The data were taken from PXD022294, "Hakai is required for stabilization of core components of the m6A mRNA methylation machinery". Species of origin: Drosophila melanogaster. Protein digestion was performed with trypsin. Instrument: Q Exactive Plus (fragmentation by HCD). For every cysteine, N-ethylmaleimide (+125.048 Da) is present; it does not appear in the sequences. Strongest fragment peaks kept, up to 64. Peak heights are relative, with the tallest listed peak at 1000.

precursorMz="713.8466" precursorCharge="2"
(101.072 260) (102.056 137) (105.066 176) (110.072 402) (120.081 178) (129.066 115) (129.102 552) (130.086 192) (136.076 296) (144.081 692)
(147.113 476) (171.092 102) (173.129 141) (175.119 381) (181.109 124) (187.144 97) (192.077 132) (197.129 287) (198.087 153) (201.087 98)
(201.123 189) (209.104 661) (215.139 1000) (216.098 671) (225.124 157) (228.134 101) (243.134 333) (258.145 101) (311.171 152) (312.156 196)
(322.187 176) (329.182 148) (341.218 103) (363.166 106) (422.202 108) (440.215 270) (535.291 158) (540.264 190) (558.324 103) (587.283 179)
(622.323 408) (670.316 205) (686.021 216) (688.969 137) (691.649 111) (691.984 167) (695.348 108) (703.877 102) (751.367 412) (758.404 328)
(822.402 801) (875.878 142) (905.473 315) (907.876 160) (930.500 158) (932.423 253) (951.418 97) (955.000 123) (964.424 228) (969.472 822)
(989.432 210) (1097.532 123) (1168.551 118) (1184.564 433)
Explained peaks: 147.113 (y1+), 535.291 (y5+), 622.323 (y6+), 751.367 (y7+), 822.402 (y8+), 969.472 (y9+), 1097.532 (y10+), 1184.564 (y11+), 243.134 (b2+), 129.102 (y1-H2O+), 130.086 (y1-NH3+), 558.324 (y6-CH4SO+), 758.404 (y8-CH4SO+), 905.473 (y9-CH4SO+), 540.264 (y10-H2O++), 225.124 (b2-H2O+), 312.156 (b3-H2O+), 440.215 (b4-H2O+), 587.283 (b5-H2O+), 102.056 (a1+), 215.139 (a2+), 311.171 (int(ISQ-H2O)), 329.182 (int(ISQ)), 363.166 (int(SQF)), 101.072 (Imm-Q), 120.081 (Imm-F)
Peptide call: EISQFAESAM[Oxidation]AVK
Assignment confidence: confident
Modified residues: oxidation on M10
Molecular formula: C61H99N15O22S
Precursor mass error: -1.6 ppm
Backbone bonds with an ion: 8 of 12
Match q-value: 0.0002
Source protein: non-specific serine/threonine protein kinase (Lk6, Q94548)
Precursor neutral mass: 1425.679 Da